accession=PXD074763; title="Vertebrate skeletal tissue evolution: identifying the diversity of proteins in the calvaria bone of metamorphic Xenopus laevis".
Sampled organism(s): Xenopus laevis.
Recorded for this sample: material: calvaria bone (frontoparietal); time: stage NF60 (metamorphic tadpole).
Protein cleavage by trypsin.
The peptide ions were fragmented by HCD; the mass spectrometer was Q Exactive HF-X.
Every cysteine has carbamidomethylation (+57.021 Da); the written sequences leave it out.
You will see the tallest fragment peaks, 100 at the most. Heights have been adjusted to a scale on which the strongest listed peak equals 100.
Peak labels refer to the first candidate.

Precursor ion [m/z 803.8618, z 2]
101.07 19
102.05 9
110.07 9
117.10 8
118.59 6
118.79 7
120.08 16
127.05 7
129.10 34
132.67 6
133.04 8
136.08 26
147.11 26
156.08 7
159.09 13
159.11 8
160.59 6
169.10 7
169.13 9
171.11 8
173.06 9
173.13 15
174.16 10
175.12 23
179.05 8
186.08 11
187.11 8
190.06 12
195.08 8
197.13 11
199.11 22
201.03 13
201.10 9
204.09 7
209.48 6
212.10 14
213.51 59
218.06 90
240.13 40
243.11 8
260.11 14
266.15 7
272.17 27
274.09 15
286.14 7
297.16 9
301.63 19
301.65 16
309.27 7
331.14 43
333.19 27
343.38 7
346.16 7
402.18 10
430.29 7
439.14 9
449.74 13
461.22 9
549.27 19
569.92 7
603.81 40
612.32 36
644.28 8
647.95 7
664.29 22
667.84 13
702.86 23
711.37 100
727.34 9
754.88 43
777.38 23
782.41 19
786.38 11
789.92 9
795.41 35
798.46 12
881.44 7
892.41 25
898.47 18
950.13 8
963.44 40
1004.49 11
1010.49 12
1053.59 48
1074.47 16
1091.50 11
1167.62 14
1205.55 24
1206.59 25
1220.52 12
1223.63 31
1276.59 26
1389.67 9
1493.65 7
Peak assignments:
y1: 147.11
y2: 333.19
y4: 549.27
y5: 664.29
y6: 777.38
y7: 892.41
y8: 963.44
y9: 1091.50
y10: 1205.55
y11: 1276.59
y12: 1389.67
b2: 218.06
b3: 331.14
b4: 402.18
b6: 644.28
y1-H2O: 129.10
y9-NH3: 1074.47
a2: 190.06
imm Q: 101.07
imm E: 102.05
imm C(cam): 133.04
imm W: 159.09
Sequence: GCLANQADLDSEWK [0.99]
Elemental formula: C67H103N19O25S
Calculated mass: 1605.7093 Da
Error: -0.2 ppm
Source protein: Glypican-1 (gpc1.S, A0A1L8G4N6)
Position in protein: 278-291
Protein's organism: Xenopus laevis
Precursor neutral mass: 1605.709 Da
Order not fixed by the main ion series: G1-C2, S11-E12